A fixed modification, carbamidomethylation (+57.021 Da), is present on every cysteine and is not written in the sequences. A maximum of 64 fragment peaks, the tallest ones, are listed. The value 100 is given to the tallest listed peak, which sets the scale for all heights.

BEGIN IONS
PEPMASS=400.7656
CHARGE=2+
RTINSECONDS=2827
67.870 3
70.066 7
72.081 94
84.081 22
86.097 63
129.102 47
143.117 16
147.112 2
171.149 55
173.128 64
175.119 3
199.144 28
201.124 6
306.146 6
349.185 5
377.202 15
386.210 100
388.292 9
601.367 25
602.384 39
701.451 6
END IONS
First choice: VVVDLKK
Match probability: 95%
Modified residues: none | Precursor error: -0.1 ppm | Share of listed intensity explained: 59% | Bond coverage: 4 of 6 | Protein's organism: Pseudomonas putida | Measured neutral mass: 799.517 Da | Residues the ladder does not order: V3-D4, L5-K6
Assigned peaks:
72.081 → immonium V
84.081 → immonium K-17
86.097 → immonium L/I
129.102 → y1-18
147.112 → y1
171.149 → a2
199.144 → b2
388.292 → y3
602.384 → y5
701.451 → y6

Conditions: The biological source of the sample is Pseudomonas putida KT2440. Sample details: strain: PaW85 (KT2440 isogenic); material: whole cells; genotype: rluA deletion; medium: M9 glucose + casamino acids; time: mid-log phase. Enzyme used for proteolysis: trypsin. Instrument used: LTQ Orbitrap XL.